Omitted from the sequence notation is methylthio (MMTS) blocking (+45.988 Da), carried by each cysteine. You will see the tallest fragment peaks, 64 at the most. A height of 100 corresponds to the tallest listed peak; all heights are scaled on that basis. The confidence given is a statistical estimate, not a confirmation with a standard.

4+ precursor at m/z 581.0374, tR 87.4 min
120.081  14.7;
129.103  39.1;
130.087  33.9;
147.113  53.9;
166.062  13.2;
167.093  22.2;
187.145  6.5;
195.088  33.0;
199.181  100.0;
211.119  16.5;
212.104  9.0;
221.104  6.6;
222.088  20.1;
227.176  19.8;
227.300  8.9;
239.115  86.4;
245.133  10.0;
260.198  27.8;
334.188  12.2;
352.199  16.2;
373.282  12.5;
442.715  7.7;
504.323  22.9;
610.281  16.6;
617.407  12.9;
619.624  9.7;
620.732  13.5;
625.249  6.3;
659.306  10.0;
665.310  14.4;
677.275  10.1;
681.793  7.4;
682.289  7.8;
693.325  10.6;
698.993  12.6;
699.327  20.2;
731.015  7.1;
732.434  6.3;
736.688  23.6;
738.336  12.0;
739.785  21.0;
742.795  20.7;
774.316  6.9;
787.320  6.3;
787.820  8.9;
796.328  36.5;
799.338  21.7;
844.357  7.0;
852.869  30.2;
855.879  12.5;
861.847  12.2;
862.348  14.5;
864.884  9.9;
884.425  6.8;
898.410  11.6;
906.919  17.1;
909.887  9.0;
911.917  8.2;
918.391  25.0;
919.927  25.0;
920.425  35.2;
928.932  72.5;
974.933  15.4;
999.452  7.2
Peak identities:
147.113: y1
260.198: y2
373.282: y3
187.145: y3^2
504.323: y4
617.407: y5
732.434: y6
999.452: y8
928.932: y16^2
665.310: y17^3
698.993: y18^3
736.688: y19^3
227.176: b2
738.336: b13^2
852.869: b15^2
974.933: b17^2
129.103: y1-18
130.087: y1-17
919.927: y16-18^2
920.425: y16-17^2
844.357: b15-17^2
199.181: a2
211.119: TH-28 internal
212.104: PN internal
221.104: TH-18 internal
239.115: TH internal
245.133: IM internal
334.188: ITH-18 internal
352.199: ITH internal
120.081: immonium F
699.327: y18^3 13C
Potential peptides:
1. IITHPNFNGNTLDNDIMLIK, carrying a calcium ion in place of two protons (+37.947 Da) at an undetermined site: 90%
Source protein: Trypsin (P00761); Neutral mass: 2320.120 Da

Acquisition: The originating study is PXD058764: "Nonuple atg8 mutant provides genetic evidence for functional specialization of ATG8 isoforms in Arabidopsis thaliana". The origin of the sample is Arabidopsis thaliana. Conditions of this sample: strain: Col-0; material: seedlings, 7-day-old; extract: streptavidin pull-down of biotinylated proteins, on-bead trypsin digest. The proteins had been digested by trypsin. MS2 spectra: HCD, acquired on Orbitrap Exploris 480.